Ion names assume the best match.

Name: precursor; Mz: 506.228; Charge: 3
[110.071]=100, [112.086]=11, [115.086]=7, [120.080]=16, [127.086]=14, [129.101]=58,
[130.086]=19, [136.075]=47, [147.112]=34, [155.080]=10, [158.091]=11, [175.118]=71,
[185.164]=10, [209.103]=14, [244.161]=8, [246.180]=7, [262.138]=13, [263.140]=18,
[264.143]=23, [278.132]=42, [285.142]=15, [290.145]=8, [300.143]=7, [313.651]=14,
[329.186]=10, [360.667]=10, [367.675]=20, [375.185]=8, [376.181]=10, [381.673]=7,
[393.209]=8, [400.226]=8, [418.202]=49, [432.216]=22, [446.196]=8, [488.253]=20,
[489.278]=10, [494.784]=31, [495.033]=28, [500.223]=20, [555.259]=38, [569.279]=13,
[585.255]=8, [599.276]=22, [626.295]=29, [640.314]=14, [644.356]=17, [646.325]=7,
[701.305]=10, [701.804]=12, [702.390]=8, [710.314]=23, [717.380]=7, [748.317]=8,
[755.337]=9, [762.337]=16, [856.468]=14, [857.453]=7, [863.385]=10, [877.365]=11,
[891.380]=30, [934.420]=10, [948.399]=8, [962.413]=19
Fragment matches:
immonium H	110.071
immonium R-NH3	112.086
immonium Y	136.075
y1-NH3	158.091
y1	175.118
int. AH	209.103
y4++	278.132
y2	290.145
b5++	300.143
y5++	313.651
b6++	381.673
y3	418.202
b7++	446.196
prec-H2O+++	500.223
y4	555.259
b5	599.276
y5	626.295
y11-H2O++	701.305
y11-NH3++	701.804
y11++	710.314
y6	755.337
b6	762.337
a7	863.385
b7	891.380
a8	934.420
b8	962.413
Interpretation: PSREEYEAHQDR [99%]
Modifications: none | Bonds covered: 8 of 11 | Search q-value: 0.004 | Taxon: Homo sapiens | Termini: one end was not made by the enzyme

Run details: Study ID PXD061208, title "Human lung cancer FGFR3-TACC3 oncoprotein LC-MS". The sample under study is from Homo sapiens. The study looks for interaction partners that may mediate oncogenesis driven by the FGFR3-TACC3 fusion in lung cancer. FLAG immunoprecipitates from A549 cells expressing FGFR3 or one of two FGFR3-TACC3 fusion variants (FTS, FTL) were analysed by label-free quantitative proteomics. Recorded for this sample: strain: A549; material: cell lysate immunoprecipitate; extract: anti-FLAG immunoprecipitation. Proteins were subjected to digestion with trypsin. These are HCD spectra acquired on Orbitrap Exploris 480.